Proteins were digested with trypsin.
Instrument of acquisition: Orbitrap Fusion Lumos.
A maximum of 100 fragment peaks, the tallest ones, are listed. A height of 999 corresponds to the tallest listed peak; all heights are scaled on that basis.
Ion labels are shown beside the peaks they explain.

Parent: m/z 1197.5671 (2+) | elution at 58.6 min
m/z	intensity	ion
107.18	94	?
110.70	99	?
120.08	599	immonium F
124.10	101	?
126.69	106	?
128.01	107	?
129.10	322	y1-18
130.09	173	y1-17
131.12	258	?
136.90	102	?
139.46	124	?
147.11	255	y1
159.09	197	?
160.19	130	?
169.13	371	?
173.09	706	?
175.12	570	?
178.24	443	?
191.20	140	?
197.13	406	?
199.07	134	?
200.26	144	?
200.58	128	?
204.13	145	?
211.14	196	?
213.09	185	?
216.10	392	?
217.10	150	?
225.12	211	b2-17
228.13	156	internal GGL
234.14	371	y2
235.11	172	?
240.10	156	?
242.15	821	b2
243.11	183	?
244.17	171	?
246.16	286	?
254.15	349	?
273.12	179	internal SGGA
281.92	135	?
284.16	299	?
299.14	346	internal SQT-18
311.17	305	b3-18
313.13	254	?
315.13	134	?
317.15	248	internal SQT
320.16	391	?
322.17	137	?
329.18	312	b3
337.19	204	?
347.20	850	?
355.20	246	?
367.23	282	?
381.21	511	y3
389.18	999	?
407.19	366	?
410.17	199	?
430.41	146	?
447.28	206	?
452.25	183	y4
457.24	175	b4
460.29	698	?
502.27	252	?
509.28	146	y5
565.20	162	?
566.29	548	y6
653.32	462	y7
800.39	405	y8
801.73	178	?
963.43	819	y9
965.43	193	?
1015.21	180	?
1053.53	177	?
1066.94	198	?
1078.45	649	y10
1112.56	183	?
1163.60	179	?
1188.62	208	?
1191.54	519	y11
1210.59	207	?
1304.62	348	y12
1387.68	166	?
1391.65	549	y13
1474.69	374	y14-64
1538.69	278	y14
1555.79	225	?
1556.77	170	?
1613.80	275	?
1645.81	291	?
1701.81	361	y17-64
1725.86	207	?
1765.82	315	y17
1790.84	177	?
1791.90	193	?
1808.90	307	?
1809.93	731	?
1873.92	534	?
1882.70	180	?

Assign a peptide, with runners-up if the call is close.
LQSQTAGGLM(ox)SLLDM(diox)FSGGAFSK, probable, 90%

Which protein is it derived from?
Protein translocase subunit SecY (secY, A0A0H5B617), residues 50 to 72.

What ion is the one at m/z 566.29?
For m/z 566.29, the assignment is y6: the last 6 residues (GGAFSK), charge 1+.

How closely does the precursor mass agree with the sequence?
The calculated m/z equals 1197.5694; accordingly, the error equals -1.9 ppm.

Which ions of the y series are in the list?
y1, y2, y3, y4, y5, y6, y7, y8, y9, y10, y11, y12, y13, y14 and y17.